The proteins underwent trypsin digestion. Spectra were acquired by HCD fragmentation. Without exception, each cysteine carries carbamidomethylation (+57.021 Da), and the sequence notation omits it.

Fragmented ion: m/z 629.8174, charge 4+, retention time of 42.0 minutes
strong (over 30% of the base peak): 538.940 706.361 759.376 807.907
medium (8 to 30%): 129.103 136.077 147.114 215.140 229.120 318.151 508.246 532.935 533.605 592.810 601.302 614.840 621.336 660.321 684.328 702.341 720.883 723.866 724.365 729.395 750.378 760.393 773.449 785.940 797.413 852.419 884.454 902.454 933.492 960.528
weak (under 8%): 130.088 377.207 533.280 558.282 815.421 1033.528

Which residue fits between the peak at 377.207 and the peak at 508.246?
The separation is 131.039, consistent with methionine (M) at residue mass 131.040.

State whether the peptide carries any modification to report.
No, none to report.

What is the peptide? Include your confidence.
ELSKEDLSPAFDHSPNKIMTEK [99%]

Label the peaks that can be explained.
ion	m/z
y1	147.114
y3	377.207
y4	508.246
y5	621.336
y8	960.528
y10^2	592.810
y12^2	723.866
y13^2	759.376
y14^2	807.907
y14^3	538.940
b6	702.341
b7	815.421
b8	902.454
y1-H2O	129.103
y1-NH3	130.088
y13-H2O^2	750.378
b6-H2O	684.328
b7-H2O	797.413
b8-H2O	884.454
a2	215.140
int(DL)	229.120
y12^2 isotope	724.365

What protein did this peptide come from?
Tyrosine-protein phosphatase non-receptor type 2 (PTPN2, P17706), residues 291 to 312.